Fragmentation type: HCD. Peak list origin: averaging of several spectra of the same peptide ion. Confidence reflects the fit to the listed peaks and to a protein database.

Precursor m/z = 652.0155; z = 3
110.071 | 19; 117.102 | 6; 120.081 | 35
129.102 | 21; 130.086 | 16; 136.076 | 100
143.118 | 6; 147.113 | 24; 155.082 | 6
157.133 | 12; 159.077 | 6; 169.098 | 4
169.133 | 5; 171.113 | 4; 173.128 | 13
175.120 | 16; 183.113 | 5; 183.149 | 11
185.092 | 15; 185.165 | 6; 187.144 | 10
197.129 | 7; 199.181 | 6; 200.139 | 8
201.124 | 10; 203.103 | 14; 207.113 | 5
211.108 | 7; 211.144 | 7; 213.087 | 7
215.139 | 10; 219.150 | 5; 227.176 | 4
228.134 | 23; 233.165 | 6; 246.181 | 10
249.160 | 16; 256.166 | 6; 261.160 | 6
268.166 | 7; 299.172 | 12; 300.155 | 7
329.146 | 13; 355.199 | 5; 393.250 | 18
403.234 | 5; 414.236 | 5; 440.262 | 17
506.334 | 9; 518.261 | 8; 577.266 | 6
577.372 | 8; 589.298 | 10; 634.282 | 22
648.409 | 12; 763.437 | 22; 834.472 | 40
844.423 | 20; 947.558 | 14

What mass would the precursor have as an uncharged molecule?
In daltons, 1953.025, from (m/z − 1.00728) × 3.

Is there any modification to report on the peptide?
Nope.

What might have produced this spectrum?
{"VQAYDGPIYIADAALFVK": "99%"}

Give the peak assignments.
F immonium 120.081
y1-H2O 129.102
y1-NH3 130.086
Y immonium 136.076
y1 147.113
GP internal 155.082
PI-CO internal 183.149
y3^2 197.129
a2 200.139
b2-NH3 211.108
PI internal 211.144
b2 228.134
LF-CO internal 233.165
y2 246.181
AAL internal 256.166
LF internal 261.160
GPI internal 268.166
b3 299.172
IAD internal 300.155
ADAA internal 329.146
y3 393.250
AALF internal 403.234
y4 506.334
b5 577.266
y5 577.372
b6 634.282
y6 648.409
y7 763.437
y8 834.472
b8 844.423
y9 947.558